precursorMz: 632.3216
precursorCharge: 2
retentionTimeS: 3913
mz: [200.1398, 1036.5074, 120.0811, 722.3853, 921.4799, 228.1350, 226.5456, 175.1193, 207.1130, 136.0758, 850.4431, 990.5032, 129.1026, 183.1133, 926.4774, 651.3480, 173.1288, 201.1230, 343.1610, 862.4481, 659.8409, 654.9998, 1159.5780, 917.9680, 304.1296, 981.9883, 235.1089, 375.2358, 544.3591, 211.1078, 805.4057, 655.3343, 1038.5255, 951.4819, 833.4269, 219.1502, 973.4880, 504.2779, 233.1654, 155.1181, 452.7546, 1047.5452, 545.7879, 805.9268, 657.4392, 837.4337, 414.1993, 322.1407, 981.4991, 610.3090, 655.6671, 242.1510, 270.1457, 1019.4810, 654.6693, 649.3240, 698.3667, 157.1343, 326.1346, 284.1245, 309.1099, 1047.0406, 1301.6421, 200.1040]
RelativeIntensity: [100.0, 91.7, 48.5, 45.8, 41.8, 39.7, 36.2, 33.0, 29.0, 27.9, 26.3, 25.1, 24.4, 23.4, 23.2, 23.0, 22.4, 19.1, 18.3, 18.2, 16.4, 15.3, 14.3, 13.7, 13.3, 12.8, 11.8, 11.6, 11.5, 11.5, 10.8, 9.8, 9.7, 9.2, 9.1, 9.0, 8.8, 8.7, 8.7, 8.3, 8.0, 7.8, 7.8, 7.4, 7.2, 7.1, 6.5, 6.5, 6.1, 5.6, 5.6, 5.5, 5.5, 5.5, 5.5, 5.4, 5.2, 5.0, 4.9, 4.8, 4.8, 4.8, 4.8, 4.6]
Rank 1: NLDAQAFESLR
Certainty: firm, 99%
Not ruled out: n/a
Molecular formula: C54H86N16O19; Theoretical neutral mass: 1262.6255 Da; Error: +2.5 ppm; Backbone bonds with an ion: 8 of 10; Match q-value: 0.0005; Protein's organism: Fervidobacterium pennivorans; Stretches of unproven order: N1-L2, S9-L10
Peak labels: 120.0811 -> imm. F | 173.1288 -> SL-CO internal | 175.1193 -> y1 | 183.1133 -> SL-H2O internal | 200.1040 -> AQ internal | 200.1398 -> a2 | 201.1230 -> SL internal | 211.1078 -> b2-NH3 | 228.1350 -> b2 | 326.1346 -> b3-NH3 | 343.1610 -> b3 | 375.2358 -> y3 | 414.1993 -> b4 | 504.2779 -> y4 | 651.3480 -> y5 | 722.3853 -> y6 | 850.4431 -> y7 | 921.4799 -> y8 | 1019.4810 -> y9-NH3 | 1036.5074 -> y9

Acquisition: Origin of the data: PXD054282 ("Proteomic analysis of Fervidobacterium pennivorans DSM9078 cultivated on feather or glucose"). The sample comes from Fervidobacterium pennivorans DSM 9078. The sample: strain: DSM 9078; genome: CP003260. The protein sample was treated with trypsin for digestion. Data were collected on Orbitrap Exploris 480.